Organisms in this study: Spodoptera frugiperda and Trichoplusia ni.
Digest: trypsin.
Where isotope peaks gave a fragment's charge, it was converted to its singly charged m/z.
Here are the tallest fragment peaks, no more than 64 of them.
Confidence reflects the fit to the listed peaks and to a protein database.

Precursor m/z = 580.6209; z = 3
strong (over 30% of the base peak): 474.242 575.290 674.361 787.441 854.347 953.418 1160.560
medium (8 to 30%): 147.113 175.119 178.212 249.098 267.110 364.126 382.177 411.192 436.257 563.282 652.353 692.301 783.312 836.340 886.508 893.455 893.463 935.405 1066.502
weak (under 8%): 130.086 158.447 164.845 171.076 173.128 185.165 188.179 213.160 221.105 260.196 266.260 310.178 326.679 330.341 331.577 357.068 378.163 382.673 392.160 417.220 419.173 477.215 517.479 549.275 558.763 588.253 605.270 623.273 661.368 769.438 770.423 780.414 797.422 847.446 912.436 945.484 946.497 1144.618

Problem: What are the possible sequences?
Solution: EHPTGTC[Carbamidomethyl]AVLVTGQNR
Match probability: 0.99

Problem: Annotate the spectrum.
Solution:
- 854.347: b8
- 575.290: y5
- 787.441: y7
- 674.361: y6
- 953.418: b9
- 474.242: y4
- 783.312: b7
- 1066.502: b10
- 886.508: y8
- 836.340: b8-H2O
- 935.405: b9-H2O
- 249.098: b2-H2O
- 175.119: y1
- 267.110: b2
- 605.270: b6-H2O
- 769.438: y7-H2O
- 392.160: b7++
- 477.215: b9++
- 213.160: int(VL)
- 185.165: int(VL-CO)
- 417.220: y3
- 770.423: y7-NH3
- 623.273: b6